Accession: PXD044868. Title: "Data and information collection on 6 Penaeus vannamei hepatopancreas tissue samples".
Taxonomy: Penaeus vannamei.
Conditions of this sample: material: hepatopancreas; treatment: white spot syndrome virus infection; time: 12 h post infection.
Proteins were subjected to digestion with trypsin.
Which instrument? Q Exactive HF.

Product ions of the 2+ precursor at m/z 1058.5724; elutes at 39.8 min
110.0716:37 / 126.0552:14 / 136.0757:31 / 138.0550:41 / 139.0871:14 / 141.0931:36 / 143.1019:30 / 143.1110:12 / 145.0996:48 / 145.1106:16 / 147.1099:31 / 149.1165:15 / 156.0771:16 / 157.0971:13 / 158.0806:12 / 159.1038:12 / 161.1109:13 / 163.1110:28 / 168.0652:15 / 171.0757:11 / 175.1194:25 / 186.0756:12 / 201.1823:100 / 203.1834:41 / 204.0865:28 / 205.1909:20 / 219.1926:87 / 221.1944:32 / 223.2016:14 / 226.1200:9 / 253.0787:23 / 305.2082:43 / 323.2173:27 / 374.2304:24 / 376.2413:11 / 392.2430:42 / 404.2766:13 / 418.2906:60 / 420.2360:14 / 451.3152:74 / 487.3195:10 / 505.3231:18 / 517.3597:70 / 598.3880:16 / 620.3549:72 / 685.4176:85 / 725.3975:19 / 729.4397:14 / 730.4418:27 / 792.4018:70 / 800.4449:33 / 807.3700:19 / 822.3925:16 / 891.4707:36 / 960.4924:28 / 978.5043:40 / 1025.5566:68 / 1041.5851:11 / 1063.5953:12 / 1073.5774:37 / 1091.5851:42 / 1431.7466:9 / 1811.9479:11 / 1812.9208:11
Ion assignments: {"y1": 451.3152, "y2": 598.3880, "y3": 685.4176, "y4": 800.4449, "y6": 1025.5566, "b1": 392.2430, "b2": 505.3231, "b3": 620.3549, "b5": 792.4018, "b6": 891.4707, "b7": 978.5043, "b8": 1091.5851, "b2-H2O": 487.3195, "b7-H2O": 960.4924, "b8-H2O": 1073.5774, "a8": 1063.5953}
Possible peptides:
  (itraq8)-SIDGDVSLPQN(deam)SFK(itraq8)	confident, 99%
Modified residues: an iTRAQ 8-plex tag on the N-terminus, deamidation on N11 and an iTRAQ 8-plex tag on K14; Theoretical neutral mass: 2115.1309 Da; Mass error: -0.3 ppm; Share of listed intensity explained: 36%; Backbone bonds with an ion: 11 of 13; Protein's organism: Penaeus vannamei